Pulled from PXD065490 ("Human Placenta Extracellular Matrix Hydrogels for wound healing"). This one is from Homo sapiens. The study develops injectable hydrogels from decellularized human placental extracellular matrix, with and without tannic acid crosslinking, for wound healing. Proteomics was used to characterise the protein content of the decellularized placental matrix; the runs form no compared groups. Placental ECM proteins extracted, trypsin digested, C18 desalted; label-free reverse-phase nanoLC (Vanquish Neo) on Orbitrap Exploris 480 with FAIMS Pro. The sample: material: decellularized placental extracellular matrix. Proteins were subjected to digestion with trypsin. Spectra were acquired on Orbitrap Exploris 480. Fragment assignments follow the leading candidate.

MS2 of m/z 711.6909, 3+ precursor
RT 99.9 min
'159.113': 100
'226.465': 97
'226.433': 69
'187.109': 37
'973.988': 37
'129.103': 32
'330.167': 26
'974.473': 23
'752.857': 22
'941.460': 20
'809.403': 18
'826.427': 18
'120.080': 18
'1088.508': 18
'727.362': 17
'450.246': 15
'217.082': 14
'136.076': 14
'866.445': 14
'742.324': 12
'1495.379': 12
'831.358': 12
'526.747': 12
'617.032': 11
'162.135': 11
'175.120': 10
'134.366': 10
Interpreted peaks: 175.120 y1+ | 450.246 y4+ | 727.362 y6+ | 826.427 y7+ | 941.460 y8+ | 1088.508 y9+ | 752.857 y13++ | 809.403 y14++ | 973.988 y17++ | 187.109 b2+ | 159.113 a2+ | 217.082 internal-SE | 330.167 internal-SEL | 120.080 imm(F) | 136.076 imm(Y)
First choice: SVSELLSNSKFDVNYAFGR 99%
Molecular formula: C95H145N25O31; Precursor error: -1.4 ppm; Share of listed intensity explained: 55%; Bond coverage: 9 of 18; Taxon: Homo sapiens; Observed mass: 2132.051 Da; Stretches of unproven order: S1-V2, S3-L5, S7-K10, N14-Y15, A16-G18